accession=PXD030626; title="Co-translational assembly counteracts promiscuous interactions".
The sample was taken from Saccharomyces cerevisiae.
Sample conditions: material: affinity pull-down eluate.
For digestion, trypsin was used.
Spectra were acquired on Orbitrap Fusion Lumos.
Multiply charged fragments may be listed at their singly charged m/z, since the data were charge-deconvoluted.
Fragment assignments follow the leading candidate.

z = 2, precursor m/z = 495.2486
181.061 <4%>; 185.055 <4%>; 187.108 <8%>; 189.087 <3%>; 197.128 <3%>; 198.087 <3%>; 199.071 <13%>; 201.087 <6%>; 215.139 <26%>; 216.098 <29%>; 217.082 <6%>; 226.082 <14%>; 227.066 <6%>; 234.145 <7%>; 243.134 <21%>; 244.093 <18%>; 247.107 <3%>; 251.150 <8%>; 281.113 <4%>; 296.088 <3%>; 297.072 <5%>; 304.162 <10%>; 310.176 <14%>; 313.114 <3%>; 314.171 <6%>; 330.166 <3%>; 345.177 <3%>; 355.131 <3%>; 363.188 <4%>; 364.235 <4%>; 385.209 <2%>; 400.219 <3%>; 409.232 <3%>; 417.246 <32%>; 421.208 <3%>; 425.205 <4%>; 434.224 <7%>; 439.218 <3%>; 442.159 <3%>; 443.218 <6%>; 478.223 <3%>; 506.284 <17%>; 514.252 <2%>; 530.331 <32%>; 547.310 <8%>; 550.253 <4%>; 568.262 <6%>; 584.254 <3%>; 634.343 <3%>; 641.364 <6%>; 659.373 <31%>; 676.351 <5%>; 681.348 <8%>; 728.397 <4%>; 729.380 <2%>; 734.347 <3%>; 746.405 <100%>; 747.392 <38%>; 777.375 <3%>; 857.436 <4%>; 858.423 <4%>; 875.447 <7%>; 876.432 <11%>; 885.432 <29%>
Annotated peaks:
189.09,internal ES-CO
199.07,internal ES-H2O
215.14,internal EI-CO
216.10,a2
217.08,internal ES
226.08,b2-H2O
227.07,b2-NH3
243.13,internal EI
244.09,b2
304.16,y2
313.11,b3-H2O
330.17,internal SEI
400.22,y3-NH3
417.25,y3
442.16,b4-H2O
530.33,y4
641.36,y5-H2O
659.37,y5
728.40,y6-H2O
729.38,y6-NH3
746.41,y6
857.44,y7-H2O
858.42,y7-NH3
875.45,y7
Suggested sequence: NESEILER - 0.99
Modifications: none | Molecular formula: C40H68N12O17 | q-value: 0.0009 | Protein: Serine/threonine-protein kinase KIN2 (KIN2, P13186) | Observed mass: 988.483 Da | Residues the ladder does not order: E7-R8